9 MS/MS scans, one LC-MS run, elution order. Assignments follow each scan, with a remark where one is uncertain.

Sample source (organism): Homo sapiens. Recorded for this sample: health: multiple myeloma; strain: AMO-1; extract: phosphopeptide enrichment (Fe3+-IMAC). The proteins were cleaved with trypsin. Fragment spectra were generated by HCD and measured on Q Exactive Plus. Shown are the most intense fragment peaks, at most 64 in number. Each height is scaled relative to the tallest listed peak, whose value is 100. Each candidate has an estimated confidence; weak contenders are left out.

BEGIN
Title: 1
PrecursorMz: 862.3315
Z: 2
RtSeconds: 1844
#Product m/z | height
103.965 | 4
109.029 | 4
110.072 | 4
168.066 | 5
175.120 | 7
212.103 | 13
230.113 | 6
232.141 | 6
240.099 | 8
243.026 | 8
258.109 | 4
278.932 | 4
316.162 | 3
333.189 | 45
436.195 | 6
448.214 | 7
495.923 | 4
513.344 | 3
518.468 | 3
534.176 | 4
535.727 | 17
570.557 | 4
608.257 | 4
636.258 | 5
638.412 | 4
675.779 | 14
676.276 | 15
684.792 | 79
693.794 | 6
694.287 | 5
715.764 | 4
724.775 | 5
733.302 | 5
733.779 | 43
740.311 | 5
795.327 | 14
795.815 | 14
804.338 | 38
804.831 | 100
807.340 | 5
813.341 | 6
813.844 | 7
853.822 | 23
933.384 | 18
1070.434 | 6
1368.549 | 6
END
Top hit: QEPGGSHGS(+79.97)ETEDTGR
Confidence: 90%
Other possibilities: QEPGGSHGSET(+79.97)EDTGR, probability 5%
The peaks do not settle the modification site.
Peak annotations under the best match: y1+ +R (175.120) | y2+ +G (232.141) | y3+ +T (333.189) | y4+ +D (448.214) | y7+ +ETE (807.340) | y14++ (733.779) | b2+ +QE (258.109) | y3-NH3+ (316.162) | y9-H3PO4+ (933.384) | y10-H3PO4+ (1070.434) | y10-H3PO4++ (535.727) | y13-H3PO4++ (636.258) | y14-H3PO4++ (684.792) | y14-H2O++ (724.775) | b2-H2O+ (240.099) | b7-NH3+ (676.276) | b8-NH3+ (733.302) | a2+ (230.113) | precursor-H3PO4++ (813.341) | precursor-NH3++ (853.822) | internal PGG (212.103) | internal PGGSH (436.195) | Imm-H (110.072) | precursor-H3PO4++ iso1 (813.844)

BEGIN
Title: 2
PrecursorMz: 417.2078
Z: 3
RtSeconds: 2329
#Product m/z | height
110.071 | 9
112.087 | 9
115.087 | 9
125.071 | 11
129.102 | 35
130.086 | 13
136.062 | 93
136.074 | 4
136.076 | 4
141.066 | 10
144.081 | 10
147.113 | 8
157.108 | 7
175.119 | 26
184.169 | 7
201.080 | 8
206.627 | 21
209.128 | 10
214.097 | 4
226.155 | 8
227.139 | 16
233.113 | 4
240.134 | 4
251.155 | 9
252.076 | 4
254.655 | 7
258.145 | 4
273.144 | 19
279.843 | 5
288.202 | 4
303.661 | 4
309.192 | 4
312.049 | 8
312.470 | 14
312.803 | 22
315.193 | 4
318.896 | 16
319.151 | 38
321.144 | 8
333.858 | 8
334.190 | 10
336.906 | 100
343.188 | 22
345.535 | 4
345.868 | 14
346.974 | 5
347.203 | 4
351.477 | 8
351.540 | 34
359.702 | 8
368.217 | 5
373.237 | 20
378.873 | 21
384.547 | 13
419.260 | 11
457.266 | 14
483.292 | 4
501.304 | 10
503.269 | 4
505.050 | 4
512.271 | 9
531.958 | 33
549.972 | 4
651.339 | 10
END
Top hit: RWPQT(+79.97)PKEK
Confidence: 90%
Peak annotations: y1+ +K (147.113) | y4+ +PKE (501.304) | y4++ (251.155) | b2+ +RW (343.188) | y1-H2O+ (129.102) | y1-NH3+ (130.086) | y2-H2O+ (258.145) | y4-H2O+ (483.292) | b5-H3PO4+ (651.339) | b8-H3PO4++ (503.269) | a2+ (315.193) | precursor-H3PO4+++ (384.547) | Imm-R-NH3 (112.087)

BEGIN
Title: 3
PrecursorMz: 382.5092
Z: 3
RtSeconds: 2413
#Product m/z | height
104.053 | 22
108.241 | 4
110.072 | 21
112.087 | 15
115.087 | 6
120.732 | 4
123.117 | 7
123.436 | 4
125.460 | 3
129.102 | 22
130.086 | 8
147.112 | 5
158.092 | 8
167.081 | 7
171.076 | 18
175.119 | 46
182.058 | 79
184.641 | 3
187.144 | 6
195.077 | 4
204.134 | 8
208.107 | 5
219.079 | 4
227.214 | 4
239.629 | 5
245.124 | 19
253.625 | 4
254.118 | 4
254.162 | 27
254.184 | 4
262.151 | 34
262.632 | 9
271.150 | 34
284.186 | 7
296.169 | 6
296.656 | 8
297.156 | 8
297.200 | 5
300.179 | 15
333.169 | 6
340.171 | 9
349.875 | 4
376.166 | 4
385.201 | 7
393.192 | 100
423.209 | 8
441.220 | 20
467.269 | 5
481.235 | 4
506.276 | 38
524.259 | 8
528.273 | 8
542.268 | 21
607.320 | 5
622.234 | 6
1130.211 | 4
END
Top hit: RNS(+79.97)TTIMSR
Confidence: 95%
Peak annotations: y1+ +R (175.119) | y2+ +S (262.151) | y3+ +M (393.192) | y4+ +I (506.276) | y5+ +T (607.320) | b2+ +RN (271.150) | y1-NH3+ (158.092) | y2-NH3+ (245.124) | y3-NH3+ (376.166) | b3-H3PO4+ (340.171) | b4-H3PO4+ (441.220) | b5-H3PO4+ (542.268) | b5-H2O+ (622.234) | internal MS (219.079) | Imm-M (104.053) | Imm-R-NH3 (112.087)

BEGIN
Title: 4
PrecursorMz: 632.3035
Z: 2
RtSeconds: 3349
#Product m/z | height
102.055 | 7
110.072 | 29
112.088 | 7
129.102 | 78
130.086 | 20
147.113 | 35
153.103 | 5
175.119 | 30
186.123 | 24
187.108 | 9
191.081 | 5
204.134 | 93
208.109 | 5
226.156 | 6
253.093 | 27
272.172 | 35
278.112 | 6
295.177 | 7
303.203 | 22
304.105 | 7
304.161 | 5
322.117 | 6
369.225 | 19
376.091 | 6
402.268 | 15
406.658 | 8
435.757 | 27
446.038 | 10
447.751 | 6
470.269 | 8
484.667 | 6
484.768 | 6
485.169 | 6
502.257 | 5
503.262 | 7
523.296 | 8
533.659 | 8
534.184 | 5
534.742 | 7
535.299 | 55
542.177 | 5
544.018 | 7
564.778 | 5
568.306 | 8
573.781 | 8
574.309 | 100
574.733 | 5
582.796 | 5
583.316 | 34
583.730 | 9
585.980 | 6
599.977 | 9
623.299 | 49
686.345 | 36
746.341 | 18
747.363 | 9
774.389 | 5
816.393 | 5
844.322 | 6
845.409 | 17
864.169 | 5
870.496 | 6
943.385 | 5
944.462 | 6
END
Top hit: EPS(+79.97)PKQDVVGK
Confidence: 99%
Peak annotations: y1+ +K (147.113) | y2+ +G (204.134) | y3+ +V (303.203) | y4+ +V (402.268) | y8+ (870.496) | y8++ (435.757) | y1-H2O+ (129.102) | y1-NH3+ (130.086) | y2-H2O+ (186.123) | y2-NH3+ (187.108) | y9-H3PO4++ (470.269) | b3-H2O+ (376.091) | b7-H2O+ (844.322) | b8-H2O+ (943.385) | a1+ (102.055) | precursor-H3PO4++ (583.316) | precursor-H2O++ (623.299) | internal PKQDV (568.306)

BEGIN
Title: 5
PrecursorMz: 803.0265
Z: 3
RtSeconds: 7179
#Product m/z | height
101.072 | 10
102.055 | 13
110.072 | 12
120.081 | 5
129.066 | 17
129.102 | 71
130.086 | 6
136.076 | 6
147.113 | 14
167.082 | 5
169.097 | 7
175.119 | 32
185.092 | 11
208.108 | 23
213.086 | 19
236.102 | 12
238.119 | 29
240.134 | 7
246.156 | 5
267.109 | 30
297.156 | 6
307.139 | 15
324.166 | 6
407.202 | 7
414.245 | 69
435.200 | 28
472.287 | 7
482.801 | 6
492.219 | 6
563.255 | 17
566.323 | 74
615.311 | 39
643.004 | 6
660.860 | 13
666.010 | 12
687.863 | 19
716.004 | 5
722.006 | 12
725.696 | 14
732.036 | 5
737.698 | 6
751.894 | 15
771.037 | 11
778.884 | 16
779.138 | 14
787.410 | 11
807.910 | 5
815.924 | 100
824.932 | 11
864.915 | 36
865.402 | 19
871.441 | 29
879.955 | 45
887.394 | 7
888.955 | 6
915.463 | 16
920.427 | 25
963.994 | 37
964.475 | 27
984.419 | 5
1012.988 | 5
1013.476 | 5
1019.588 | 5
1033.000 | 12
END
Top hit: AGSS(+79.97)PAQGAQNEPPRLNAS(+79.97)PAAR
Confidence: 80%
Other possibilities: AGS(+79.97)SPAQGAQNEPPRLNAS(+79.97)PAAR, probability 20%
The peaks do not settle the modification site.
Peak annotations under the best match: y1+ +R (175.119) | y2+ +A (246.156) | y4+ +PA (414.245) | y11++ (615.311) | y16++ (864.915) | y19++ +PAQ (1012.988) | b2+ +AG (129.066) | y11-H3PO4++ (566.323) | y13-H3PO4++ (687.863) | y14-H3PO4++ (751.894) | y15-H3PO4++ (787.410) | y16-H3PO4++ (815.924) | y17-H3PO4++ (879.955) | y17-NH3++ (920.427) | y18-H3PO4++ (915.463) | y19-H3PO4++ (963.994) | a2+ (101.072) | internal PA (169.097) | internal PAA (240.134) | internal PAQ (297.156) | Imm-E (102.055)

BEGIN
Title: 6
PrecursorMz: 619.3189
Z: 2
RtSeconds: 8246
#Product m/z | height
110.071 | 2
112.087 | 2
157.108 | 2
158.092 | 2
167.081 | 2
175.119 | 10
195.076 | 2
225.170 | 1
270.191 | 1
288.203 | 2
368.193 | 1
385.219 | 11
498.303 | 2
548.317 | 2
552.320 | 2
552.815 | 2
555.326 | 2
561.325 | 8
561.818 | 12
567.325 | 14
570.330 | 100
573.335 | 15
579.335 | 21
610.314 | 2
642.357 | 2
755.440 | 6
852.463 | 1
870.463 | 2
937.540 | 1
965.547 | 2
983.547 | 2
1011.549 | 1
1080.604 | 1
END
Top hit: RIDIS(+79.97)PSTLR
Confidence: 99%
Peak annotations: y1+ +R (175.119) | y2+ +L (288.203) | y5+ +PST (573.335) | b2+ +RI (270.191) | b3+ +D (385.219) | b4+ +I (498.303) | y1-H2O+ (157.108) | y1-NH3+ (158.092) | y5-H2O+ (555.326) | y6-H3PO4+ (642.357) | y7-H3PO4+ (755.440) | y8-H3PO4+ (870.463) | y9-H3PO4+ (983.547) | b3-NH3+ (368.193) | b5-H3PO4+ (567.325) | b8-H3PO4+ (852.463) | b9-H3PO4+ (965.547) | precursor-H3PO4++ (570.330) | precursor-H2O++ (610.314) | Imm-R-NH3 (112.087)

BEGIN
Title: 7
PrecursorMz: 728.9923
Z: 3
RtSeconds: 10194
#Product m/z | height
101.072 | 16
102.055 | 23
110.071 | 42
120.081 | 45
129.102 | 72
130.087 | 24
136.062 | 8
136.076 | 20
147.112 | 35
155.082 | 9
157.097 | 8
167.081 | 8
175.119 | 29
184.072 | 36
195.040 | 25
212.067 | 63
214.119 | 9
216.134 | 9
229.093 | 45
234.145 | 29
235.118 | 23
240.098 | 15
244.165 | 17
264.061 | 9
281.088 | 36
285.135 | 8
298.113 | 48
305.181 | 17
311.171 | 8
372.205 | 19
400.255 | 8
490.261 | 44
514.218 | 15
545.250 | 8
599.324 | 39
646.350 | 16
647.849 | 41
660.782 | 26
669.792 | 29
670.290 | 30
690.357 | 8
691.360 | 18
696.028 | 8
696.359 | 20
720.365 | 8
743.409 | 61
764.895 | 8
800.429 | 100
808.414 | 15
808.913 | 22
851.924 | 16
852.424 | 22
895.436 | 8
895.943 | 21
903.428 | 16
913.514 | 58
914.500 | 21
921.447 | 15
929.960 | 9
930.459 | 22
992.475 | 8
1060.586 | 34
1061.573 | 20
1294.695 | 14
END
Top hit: NNS(+79.97)SSSFSPHFLGPGVGGAASK
Confidence: 70%
Other possibilities: NNSS(+79.97)SSFSPHFLGPGVGGAASK, probability 15%
The peaks do not settle the modification site.
Peak annotations under the best match: y1+ +K (147.112) | y2+ +S (234.145) | y3+ +A (305.181) | y6+ +GGA (490.261) | y8+ +GV (646.350) | y9+ +P (743.409) | y9++ (372.205) | y10+ +G (800.429) | y11+ +L (913.514) | y12+ +F (1060.586) | y13++ +H (599.324) | y14+ +P (1294.695) | y14++ (647.849) | y15++ +S (691.360) | y16++ +F (764.895) | y17++ +S (808.414) | y18++ +S (851.924) | y19++ +S (895.436) | b2+ +NN (229.093) | y1-H2O+ (129.102) | y1-NH3+ (130.087) | y2-H2O+ (216.134) | y20-H3PO4++ (929.960) | b2-NH3+ (212.067) | b3-H3PO4+ (298.113) | b10-H3PO4++ (514.218) | internal GP (155.082) | internal GV (157.097) | internal GVG (214.119) | internal PH (235.118) | internal HF (285.135) | internal GPGV (311.171) | Imm-H (110.071) | Imm-F (120.081) | y17++ iso1 (808.913) | y18++ iso1 (852.424)

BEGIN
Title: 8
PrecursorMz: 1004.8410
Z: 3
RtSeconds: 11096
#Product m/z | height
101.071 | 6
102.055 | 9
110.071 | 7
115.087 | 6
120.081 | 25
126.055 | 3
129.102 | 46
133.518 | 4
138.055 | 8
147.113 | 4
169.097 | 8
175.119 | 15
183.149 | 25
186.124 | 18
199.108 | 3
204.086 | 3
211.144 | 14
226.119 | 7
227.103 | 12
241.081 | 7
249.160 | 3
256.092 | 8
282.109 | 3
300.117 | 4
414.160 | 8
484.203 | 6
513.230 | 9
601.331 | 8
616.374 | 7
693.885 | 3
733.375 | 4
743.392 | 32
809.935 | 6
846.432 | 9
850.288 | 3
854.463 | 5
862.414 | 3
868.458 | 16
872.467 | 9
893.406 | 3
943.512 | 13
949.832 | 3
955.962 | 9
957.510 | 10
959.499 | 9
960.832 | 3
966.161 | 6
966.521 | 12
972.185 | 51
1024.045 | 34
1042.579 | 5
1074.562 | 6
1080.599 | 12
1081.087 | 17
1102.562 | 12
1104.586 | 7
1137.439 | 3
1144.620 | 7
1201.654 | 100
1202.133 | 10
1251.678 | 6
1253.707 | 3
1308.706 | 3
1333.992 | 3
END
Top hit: S(+79.97)TENVNKLPELSSFGKPSSSVQGTGLIR
Confidence: 75%
Other possibilities: ST(+79.97)ENVNKLPELSSFGKPSSSVQGTGLIR, probability 15%
The peaks do not settle the modification site.
Peak annotations under the best match: y1+ +R (175.119) | y6+ (616.374) | y11+ (1104.586) | y12+ +P (1201.654) | y12++ (601.331) | y14++ +GK (693.885) | y17++ +SSF (854.463) | y20++ +PEL (1024.045) | y21++ +L (1080.599) | y22++ +K (1144.620) | y19-H2O++ (966.521) | b3-H3PO4+ (300.117) | b4-H3PO4+ (414.160) | b5-H3PO4+ (513.230) | b8-H3PO4+ (868.458) | precursor-H3PO4+++ (972.185) | internal LP-CO (183.149) | internal GK (186.124) | internal PE-CO (199.108) | internal LP (211.144) | internal PE (227.103) | Imm-Q (101.071) | Imm-E (102.055) | Imm-F (120.081)

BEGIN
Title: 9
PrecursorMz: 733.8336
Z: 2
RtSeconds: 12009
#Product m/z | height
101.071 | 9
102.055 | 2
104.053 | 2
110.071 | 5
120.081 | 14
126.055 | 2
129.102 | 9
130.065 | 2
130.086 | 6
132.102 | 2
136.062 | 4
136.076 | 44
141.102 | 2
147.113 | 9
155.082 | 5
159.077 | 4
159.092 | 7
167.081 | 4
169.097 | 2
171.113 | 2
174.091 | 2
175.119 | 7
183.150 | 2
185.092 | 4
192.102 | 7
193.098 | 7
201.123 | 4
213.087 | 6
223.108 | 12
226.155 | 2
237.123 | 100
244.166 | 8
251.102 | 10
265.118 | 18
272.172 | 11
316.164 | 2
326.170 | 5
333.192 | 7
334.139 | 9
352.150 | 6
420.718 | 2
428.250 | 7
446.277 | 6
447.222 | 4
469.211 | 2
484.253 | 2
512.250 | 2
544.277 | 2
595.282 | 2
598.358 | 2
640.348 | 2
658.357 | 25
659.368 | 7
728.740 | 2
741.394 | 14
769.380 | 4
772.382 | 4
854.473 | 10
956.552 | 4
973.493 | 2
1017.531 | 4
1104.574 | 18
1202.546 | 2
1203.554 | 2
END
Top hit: TYSYLT(+79.97)PDLWK
Confidence: 99%
Peak annotations: y1+ +K (147.113) | y2+ +W (333.192) | y3+ +L (446.277) | y5+ +PD (658.357) | y9+ (1202.546) | b2+ +TY (265.118) | b3+ +S (352.150) | y1-H2O+ (129.102) | y1-NH3+ (130.086) | y2-NH3+ (316.164) | y4-NH3+ (544.277) | y5-H2O+ (640.348) | y6-H3PO4+ (741.394) | y7-H3PO4+ (854.473) | y8-H3PO4+ (1017.531) | y9-H3PO4+ (1104.574) | b3-H2O+ (334.139) | a2+ (237.123) | internal PD-CO (185.092) | internal PD (213.087) | internal YS-CO (223.108) | internal YS (251.102) | internal PDL (326.170) | internal PDLW (512.250) | Imm-Y (136.076) | Imm-W (159.092) | y9+ iso1 (1203.554)